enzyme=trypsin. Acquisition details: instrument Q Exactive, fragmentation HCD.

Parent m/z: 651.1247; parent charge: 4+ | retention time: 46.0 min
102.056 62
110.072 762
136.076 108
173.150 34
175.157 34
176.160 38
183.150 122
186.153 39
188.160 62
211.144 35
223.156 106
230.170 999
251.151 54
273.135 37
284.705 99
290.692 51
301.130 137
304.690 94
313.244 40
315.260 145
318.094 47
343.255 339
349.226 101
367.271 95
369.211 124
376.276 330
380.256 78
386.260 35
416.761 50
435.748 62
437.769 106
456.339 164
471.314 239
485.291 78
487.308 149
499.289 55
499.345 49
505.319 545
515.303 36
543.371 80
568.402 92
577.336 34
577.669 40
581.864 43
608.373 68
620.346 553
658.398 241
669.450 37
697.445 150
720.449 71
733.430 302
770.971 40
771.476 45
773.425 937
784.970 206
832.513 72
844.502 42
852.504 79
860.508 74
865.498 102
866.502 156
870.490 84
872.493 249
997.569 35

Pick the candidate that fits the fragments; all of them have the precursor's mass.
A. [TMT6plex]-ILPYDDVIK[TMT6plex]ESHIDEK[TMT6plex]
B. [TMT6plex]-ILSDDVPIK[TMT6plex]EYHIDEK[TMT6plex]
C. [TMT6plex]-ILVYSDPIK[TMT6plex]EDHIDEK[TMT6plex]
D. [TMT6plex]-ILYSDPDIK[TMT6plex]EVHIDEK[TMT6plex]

Best fit: B

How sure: confident
Fragment matches: imm E 102.056, imm H 110.072, imm Y 136.076, internal PI-CO 183.150, internal PI 211.144, internal HI-CO 223.156, tag ion 230.170, internal HI 251.151, internal YH-CO 273.135, internal YH 301.130, a(1) 315.260, internal SDD 318.094, b(1) 343.255, y(1) 376.276, y(5) 2+ 435.748, b(2) 456.339, y(2)-H2O 487.308, y(2) 505.319, b(3) 543.371, internal PIK[TMT6plex] 568.402, y(10) 3+ 577.336, y(10) 3+ M+1 577.669, y(3) 620.346, b(4) 658.398, internal PIK[TMT6plex]E 697.445, b(9) 2+ 720.449, y(4) 733.430, b(5) 773.425, b(10) 2+ 784.970, a(6) 844.502, internal PIK[TMT6plex]EY 860.508, y(10) 2+ 865.498, b(11) 2+ 866.502, y(5) 870.490, b(6) 872.493, internal PIK[TMT6plex]EYH 997.569